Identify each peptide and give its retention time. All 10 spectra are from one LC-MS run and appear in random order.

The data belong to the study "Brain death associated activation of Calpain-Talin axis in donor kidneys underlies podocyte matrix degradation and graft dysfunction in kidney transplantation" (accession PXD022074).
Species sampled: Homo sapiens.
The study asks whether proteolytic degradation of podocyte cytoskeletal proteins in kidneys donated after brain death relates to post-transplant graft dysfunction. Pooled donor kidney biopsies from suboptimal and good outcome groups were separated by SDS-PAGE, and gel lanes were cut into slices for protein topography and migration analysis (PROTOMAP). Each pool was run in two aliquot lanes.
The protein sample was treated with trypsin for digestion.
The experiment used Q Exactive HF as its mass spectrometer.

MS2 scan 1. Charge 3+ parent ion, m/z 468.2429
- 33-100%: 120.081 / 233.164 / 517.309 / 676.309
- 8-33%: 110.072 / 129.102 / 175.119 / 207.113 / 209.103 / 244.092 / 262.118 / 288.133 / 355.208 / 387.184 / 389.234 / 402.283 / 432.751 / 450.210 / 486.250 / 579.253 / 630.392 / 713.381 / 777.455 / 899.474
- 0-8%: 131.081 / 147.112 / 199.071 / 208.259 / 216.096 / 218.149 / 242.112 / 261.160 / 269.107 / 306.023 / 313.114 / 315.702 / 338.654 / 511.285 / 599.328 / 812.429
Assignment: IFNESVNIMHAK, almost certain, 99%
Matched peaks: 110.072 immonium H; 120.081 immonium F; 129.102 y1-H2O; 147.112 y1; 218.149 y2; 233.164 a2; 261.160 b2; 355.208 y3; 486.250 y4; 599.328 y5; 713.381 y6; 899.474 y8
RT: 40.6 min

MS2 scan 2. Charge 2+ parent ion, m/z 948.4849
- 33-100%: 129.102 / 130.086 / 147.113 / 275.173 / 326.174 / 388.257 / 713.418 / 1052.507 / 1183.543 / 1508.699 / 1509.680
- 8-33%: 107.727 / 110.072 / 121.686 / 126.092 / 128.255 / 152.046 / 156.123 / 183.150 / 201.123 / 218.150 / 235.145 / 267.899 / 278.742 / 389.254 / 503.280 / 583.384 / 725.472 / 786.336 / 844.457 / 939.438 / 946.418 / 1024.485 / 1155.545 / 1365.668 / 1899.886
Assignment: YVEERDFIMPLDLGAK, almost certain, 99%
Matched peaks: 129.102 y1-H2O; 130.086 y1-NH3; 147.113 y1; 201.123 y2-NH3; 218.150 y2; 235.145 a2; 275.173 y3; 326.174 int(PLD); 388.257 y4; 503.280 y5; 713.418 y7; 844.457 y8; 1052.507 b8; 1155.545 a9; 1183.543 b9; 1508.699 b12
RT: 59.0 min

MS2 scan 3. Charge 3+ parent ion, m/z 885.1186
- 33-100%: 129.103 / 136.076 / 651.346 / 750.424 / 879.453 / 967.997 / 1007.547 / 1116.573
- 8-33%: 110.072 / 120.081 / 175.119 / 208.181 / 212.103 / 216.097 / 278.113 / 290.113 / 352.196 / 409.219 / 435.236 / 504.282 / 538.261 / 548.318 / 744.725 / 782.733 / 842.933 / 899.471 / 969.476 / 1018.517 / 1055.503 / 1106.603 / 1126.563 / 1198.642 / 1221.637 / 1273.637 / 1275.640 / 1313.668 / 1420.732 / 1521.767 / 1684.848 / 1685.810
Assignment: GSYNPVTHIYTAQDVKEVIEYAR, highly likely, 90%
Matched peaks: 110.072 immonium H; 136.076 immonium Y; 175.119 y1; 212.103 int(NP); 278.113 int(YN); 290.113 b3-H2O; 352.196 int(THI); 409.219 y3; 435.236 int(PVTH); 504.282 y8 2+; 538.261 y4; 548.318 int(PVTHI); 651.346 y5; 750.424 y6; 782.733 y20 3+; 842.933 y14 2+; 879.453 y7; 899.471 y15 2+; 967.997 y16 2+; 969.476 b9; 1007.547 y8; 1018.517 y17 2+; 1106.603 y9; 1116.573 y19 2+; 1221.637 y10; 1420.732 y12; 1521.767 y13; 1684.848 y14
RT: 55.1 min

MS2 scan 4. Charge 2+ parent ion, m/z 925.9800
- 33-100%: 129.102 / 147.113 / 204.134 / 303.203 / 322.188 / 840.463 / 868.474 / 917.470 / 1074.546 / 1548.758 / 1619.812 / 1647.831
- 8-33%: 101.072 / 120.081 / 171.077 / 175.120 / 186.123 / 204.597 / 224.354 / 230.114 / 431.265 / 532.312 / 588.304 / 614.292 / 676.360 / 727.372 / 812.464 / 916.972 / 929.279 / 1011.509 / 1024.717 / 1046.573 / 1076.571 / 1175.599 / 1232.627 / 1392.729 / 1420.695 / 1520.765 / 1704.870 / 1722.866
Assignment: DERVNLLSFTGSTQVGK, almost certain, 99%
Matched peaks: 101.072 immonium Q; 120.081 immonium F; 129.102 y1-H2O; 147.113 y1; 186.123 y2-H2O; 204.134 y2; 230.114 int(TQ); 303.203 y3; 431.265 y4; 532.312 y5; 588.304 b10 2+; 614.292 b5; 676.360 y7; 727.372 b6; 812.464 a7; 840.463 b7; 868.474 y16 2+; 916.972 precursor-H2O 2+; 917.470 precursor-NH3 2+; 1011.509 y10; 1074.546 b9; 1175.599 b10; 1232.627 b11; 1420.695 b13; 1520.765 a14; 1548.758 b14; 1647.831 b15; 1704.870 b16
RT: 53.6 min

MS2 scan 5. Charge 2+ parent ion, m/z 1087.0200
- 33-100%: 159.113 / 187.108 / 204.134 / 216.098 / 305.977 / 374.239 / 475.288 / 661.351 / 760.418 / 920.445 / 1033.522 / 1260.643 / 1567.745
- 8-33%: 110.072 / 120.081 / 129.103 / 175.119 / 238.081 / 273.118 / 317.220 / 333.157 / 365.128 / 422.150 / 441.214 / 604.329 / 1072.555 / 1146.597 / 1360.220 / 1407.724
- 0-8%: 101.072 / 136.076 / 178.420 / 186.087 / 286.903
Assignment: SVSQGFC(cam)FNILC(cam)VGETGLGK, almost certain, 99%
Matched peaks: 101.072 immonium Q; 120.081 immonium F; 129.103 y1-H2O; 159.113 a2; 186.087 int(QG); 187.108 b2; 204.134 y2; 216.098 int(SQ); 273.118 int(SQG); 317.220 y3; 333.157 int(QGF); 365.128 int(GFC(cam)); 374.239 y4; 422.150 int(C(cam)FN); 441.214 b5-H2O; 475.288 y5; 604.329 y6; 661.351 y7; 760.418 y8; 920.445 y9; 1033.522 y10; 1146.597 y11; 1260.643 y12; 1407.724 y13; 1567.745 y14
RT: 69.2 min

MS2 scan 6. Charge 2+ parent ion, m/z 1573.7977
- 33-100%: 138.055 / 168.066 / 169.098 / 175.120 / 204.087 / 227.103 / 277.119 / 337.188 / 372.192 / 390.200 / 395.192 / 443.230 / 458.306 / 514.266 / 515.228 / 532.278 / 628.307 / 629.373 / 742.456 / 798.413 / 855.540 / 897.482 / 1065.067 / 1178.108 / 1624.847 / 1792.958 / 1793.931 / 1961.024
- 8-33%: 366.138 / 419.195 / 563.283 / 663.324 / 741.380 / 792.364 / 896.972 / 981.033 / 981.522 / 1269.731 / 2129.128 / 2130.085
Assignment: EFLAAMEPEPAPAPAPEEWLDILGNGLLR, almost certain, 99%
Matched peaks: 169.098 int(PA); 175.120 y1; 227.103 int(EP); 277.119 b2; 337.188 int(PAPA); 372.192 b3-H2O; 390.200 b3; 395.192 int(PEPA); 443.230 b4-H2O; 458.306 y4; 514.266 b5-H2O; 532.278 b5; 563.283 int(PEPAPA); 629.373 y6; 663.324 b6; 742.456 y7; 792.364 b7; 855.540 y8; 896.972 y16 2+; 981.033 y18 2+; 1065.067 y20 2+; 1178.108 y22 2+; 1269.731 y11; 1624.847 y14; 1792.958 y16; 1961.024 y18; 2129.128 y20
RT: 79.0 min

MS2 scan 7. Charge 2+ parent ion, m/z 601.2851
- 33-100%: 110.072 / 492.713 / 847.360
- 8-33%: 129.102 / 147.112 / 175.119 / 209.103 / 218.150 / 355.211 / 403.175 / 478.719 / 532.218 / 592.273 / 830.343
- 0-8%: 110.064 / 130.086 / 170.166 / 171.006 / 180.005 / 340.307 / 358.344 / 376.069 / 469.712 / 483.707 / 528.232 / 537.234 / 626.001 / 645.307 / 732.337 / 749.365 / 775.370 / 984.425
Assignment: RMDEISDHAK, almost certain, 99%
Matched peaks: 110.072 immonium H; 129.102 y1-H2O; 130.086 y1-NH3; 147.112 y1; 209.103 int(HA); 218.150 y2; 355.211 y3; 403.175 b3; 483.707 b8-H2O 2+; 492.713 b8 2+; 528.232 b9 2+; 532.218 b4; 592.273 precursor-H2O 2+; 645.307 b5; 732.337 b6; 830.343 b7-NH3; 847.360 b7; 984.425 b8
RT: 22.5 min

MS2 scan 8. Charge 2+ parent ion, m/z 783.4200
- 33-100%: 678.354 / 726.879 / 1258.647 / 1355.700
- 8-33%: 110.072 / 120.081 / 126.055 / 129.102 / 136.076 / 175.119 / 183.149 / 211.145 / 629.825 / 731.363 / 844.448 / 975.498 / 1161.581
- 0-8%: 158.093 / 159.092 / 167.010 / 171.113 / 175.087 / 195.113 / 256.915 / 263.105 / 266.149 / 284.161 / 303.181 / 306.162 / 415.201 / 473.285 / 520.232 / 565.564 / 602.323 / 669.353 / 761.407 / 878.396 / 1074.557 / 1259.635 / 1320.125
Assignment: LPPPSVMIEEINAR, almost certain, 99%
Matched peaks: 158.093 y1-NH3; 175.119 y1; 183.149 a2; 195.113 int(PP); 211.145 b2; 266.149 int(PSV-H2O); 284.161 int(PSV); 415.201 int(PSVM); 473.285 y4; 602.323 y5; 629.825 y11 2+; 669.353 y12-H2O 2+; 678.354 y12 2+; 726.879 y13 2+; 731.363 y6; 844.448 y7; 975.498 y8; 1074.557 y9; 1161.581 y10; 1258.647 y11; 1355.700 y12
RT: 58.9 min

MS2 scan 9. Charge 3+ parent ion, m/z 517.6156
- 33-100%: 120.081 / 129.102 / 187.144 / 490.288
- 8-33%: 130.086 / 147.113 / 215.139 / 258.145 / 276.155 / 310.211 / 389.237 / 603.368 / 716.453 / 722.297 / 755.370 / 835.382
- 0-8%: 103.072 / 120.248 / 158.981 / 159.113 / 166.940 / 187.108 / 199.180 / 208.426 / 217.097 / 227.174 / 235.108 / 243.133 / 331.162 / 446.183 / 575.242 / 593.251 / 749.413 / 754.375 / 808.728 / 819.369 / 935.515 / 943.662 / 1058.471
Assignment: FDSKDEILLTLEK, almost certain, 98%
Matched peaks: 120.081 immonium F; 129.102 y1-H2O; 130.086 y1-NH3; 147.113 y1; 187.144 int(LT-CO); 199.180 int(IL-CO); 215.139 int(LT); 227.174 int(IL); 235.108 a2; 243.133 int(EI); 258.145 y2-H2O; 276.155 y2; 331.162 int(DSK); 389.237 y3; 490.288 y4; 575.242 b5-H2O; 593.251 b5; 603.368 y5; 716.453 y6; 722.297 b6; 835.382 b7
RT: 54.4 min

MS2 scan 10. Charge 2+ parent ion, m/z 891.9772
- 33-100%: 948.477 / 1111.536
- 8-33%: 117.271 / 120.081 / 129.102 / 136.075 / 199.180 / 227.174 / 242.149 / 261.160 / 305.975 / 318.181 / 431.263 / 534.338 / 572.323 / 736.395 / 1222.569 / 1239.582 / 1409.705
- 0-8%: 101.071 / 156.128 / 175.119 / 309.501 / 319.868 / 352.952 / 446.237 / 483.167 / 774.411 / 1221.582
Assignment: LLFGIQYPDSDVLFR, almost certain, 99%
Matched peaks: 101.071 immonium Q; 120.081 immonium F; 136.075 immonium Y; 175.119 y1; 199.180 a2; 227.174 b2; 242.149 int(IQ); 261.160 int(LF); 318.181 int(LFG); 431.263 b4; 446.237 int(FGIQ); 534.338 y4; 736.395 y6; 948.477 y8; 1111.536 y9; 1221.582 y10-H2O; 1222.569 y10-NH3; 1409.705 y12
RT: 73.6 min